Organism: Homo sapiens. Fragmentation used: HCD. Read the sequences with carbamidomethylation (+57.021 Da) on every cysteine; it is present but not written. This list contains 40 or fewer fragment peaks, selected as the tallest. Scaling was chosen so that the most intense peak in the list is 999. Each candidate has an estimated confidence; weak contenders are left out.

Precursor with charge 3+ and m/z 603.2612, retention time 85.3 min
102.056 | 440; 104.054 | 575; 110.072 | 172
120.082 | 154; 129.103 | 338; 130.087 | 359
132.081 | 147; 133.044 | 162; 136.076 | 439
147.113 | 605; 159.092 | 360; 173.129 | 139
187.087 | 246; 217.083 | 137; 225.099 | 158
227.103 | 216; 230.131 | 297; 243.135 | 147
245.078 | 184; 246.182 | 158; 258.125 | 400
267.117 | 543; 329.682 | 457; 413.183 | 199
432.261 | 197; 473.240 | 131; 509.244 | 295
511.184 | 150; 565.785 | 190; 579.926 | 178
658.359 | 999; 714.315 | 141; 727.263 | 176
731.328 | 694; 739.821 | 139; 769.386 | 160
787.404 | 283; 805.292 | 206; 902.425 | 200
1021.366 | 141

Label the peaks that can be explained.
147.113 → y1
246.182 → y2
432.261 → y3
658.359 → y5
329.682 → y5²⁺
787.404 → y6
902.425 → y7
805.292 → b7
1021.366 → b9
511.184 → b9²⁺
129.103 → y1-H2O
130.087 → y1-NH3
769.386 → y6-H2O
267.117 → a2
217.083 → internal TD
225.099 → internal SH
227.103 → internal EP
245.078 → internal DE
413.183 → internal PEW
102.056 → imm. E
104.054 → imm. M
110.072 → imm. H
136.076 → imm. Y
159.092 → imm. W

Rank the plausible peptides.
MYSHDGNTDEPEWVK
Conf.: 0.99
Close rivals: none close

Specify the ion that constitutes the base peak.
At m/z 658.359 the ion is y5, which denotes the last 5 residues (PEWVK), charge 1+.

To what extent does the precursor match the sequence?
Theoretical m/z 603.2579; mass error +5.4 ppm.